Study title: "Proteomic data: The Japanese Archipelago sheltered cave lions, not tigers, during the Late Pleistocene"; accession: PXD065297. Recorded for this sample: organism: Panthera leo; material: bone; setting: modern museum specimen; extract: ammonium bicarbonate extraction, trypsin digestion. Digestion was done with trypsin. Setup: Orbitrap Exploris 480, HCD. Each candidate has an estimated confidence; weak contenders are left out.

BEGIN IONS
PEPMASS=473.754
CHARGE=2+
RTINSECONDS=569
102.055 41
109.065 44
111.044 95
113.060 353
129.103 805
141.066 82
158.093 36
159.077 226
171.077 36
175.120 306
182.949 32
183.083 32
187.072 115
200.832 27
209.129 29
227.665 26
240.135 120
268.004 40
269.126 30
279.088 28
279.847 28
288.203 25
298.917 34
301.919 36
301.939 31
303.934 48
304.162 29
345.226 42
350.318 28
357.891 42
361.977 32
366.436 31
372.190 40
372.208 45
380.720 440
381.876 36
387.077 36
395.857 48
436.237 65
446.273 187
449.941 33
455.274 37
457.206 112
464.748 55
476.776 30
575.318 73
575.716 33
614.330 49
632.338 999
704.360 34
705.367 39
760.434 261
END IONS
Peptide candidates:
1) GEKGETGLR (high)
PTMs: none; Monoisotopic mass: 945.4880 Da; Share of listed intensity explained: 54%; Bond coverage: 7 of 8; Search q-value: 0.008; Measured neutral mass: 945.493 Da; Order not shown by the fragments: G1-E2
Ions assigned: 632.34 [y_6], 380.72 [y_7^2], 175.12 [y_1], 760.43 [y_7], 159.08 [a_2], 446.27 [y_4], 187.07 [b_2], 575.32 [y_5], 436.24 [y_8-H2O^2], 464.75 [precursor-H2O^2], 614.33 [y_6-H2O], 372.21 [y_7-NH3^2], 345.23 [y_3], 102.06 [Imm-E], 372.19 [b_4], 158.09 [y_1-NH3], 288.20 [y_2]